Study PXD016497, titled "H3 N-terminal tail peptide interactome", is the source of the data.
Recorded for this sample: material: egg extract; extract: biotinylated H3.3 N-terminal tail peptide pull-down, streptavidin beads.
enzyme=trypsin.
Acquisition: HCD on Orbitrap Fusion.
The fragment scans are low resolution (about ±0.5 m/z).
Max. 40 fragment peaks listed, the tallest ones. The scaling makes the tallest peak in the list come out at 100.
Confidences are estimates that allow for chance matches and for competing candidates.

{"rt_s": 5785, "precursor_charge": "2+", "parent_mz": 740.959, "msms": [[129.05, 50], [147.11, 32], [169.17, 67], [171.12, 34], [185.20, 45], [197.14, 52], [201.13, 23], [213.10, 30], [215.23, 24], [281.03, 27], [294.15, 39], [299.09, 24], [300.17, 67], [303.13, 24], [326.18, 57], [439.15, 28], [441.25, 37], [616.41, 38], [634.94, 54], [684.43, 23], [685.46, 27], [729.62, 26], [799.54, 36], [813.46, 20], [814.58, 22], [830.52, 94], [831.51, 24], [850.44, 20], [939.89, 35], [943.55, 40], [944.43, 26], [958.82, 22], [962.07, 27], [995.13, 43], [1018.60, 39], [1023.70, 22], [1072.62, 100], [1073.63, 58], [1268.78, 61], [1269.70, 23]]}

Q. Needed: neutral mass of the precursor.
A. 1479.903 Da, i.e. (m/z − 1.00728) × 2.

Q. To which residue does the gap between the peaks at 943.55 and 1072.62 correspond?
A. The peaks are 129.07 apart, matching glutamate (E) with residue mass 129.04.

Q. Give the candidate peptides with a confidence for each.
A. IVPVEITISLLQR (prob. 99%)

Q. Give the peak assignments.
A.
- 1072.62: y9
- 830.52: y7
- 1268.78: y11
- 1073.63: y9 13C
- 634.94: y11++
- 185.20: a2
- 943.55: y8
- 616.41: y5
- 213.10: b2
- 729.62: y6
- 944.43: y8 13C
- 303.13: y2
- 831.51: y7 13C
- 1269.70: y11 13C
- 684.43: y12++
- 813.46: y7-NH3